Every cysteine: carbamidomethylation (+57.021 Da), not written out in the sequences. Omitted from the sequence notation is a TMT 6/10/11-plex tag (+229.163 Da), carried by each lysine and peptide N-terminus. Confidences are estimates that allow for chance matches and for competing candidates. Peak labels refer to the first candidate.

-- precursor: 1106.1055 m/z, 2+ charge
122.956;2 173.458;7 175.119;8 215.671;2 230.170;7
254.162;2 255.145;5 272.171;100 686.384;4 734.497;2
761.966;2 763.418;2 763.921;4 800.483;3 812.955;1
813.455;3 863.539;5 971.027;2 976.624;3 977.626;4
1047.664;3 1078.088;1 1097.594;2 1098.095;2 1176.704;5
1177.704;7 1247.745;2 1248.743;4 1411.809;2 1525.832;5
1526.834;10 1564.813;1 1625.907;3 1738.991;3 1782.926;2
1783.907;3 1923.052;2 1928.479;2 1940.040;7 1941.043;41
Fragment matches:
* 175.119 = y1+
* 230.170 = whole tag
* 254.162 = y2-H2O+
* 255.145 = y2-NH3+
* 272.171 = y2+
* 686.384 = y6+
* 734.497 = b2+
* 763.418 = b9++
* 812.955 = b10++
* 863.539 = b3+
* 976.624 = b4+
* 977.626 = b4+ 13C
* 1047.664 = b5+
* 1097.594 = parent-NH3++
* 1098.095 = parent-NH3++ 13C
* 1176.704 = b6+
* 1177.704 = b6+ 13C
* 1247.745 = b7+
* 1525.832 = b9+
* 1940.040 = b13+
Peptide call: FKEIAEAYDVLSDPR (confidence 99%)
Chemical formula: C95[13C]8H161N21[15N]2O30
Calculated monoisotopic mass: 2210.1989 Da
Share of listed intensity explained: 65%
Bonds covered: 10 of 14
Protein: DnaJ homolog subfamily B member 1 (DNAJB1, P25685)
Species: Homo sapiens
Measured neutral mass: 2210.196 Da

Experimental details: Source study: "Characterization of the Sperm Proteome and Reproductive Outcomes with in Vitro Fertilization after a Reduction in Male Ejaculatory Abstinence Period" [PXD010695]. Species: Homo sapiens. Recorded for this sample: material: sperm from semen; clinical group: normal. Digestion: trypsin. Mass spectrometer: Orbitrap Fusion. Fragmentation method: HCD.